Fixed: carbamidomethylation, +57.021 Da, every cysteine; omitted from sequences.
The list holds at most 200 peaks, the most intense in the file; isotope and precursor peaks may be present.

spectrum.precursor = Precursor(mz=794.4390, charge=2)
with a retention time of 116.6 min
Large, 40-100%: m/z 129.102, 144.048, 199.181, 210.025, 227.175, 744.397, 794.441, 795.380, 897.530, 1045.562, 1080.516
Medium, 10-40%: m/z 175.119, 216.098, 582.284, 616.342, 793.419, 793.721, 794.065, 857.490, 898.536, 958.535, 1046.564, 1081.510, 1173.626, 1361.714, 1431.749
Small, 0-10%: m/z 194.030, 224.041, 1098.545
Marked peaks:
- y1, 175.119
- a2, 199.181
- int. QS, 216.098
- b2, 227.175
- y5, 616.342
- y6, 744.397
- precursor++, 794.441
- y7, 857.490
- y8, 958.535
- y9, 1045.562
- y9 M+1, 1046.564
- y10, 1173.626
- y12, 1361.714
Peptide: LLSTQSTLQAEQLR
ID confidence: near certain
Monoisotopic mass: 1586.8628 Da | Explained intensity: 47% | Cleavages seen: 8 of 13 | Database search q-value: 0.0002 | From protein: Cointegrate resolution protein T Tn4652 (tnpT-II, Q88HW4) | Species: Pseudomonas putida | Residues the ladder does not order: S3-T4, A10-L13

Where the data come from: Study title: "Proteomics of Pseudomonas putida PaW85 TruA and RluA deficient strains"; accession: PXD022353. Organism(s): Pseudomonas putida KT2440. Recorded for this sample: strain: PaW85 (KT2440 isogenic); material: whole cells; genotype: truA deletion; medium: M9 glucose + casamino acids; time: mid-log phase. Enzyme used for proteolysis: trypsin. Recorded on LTQ Orbitrap XL.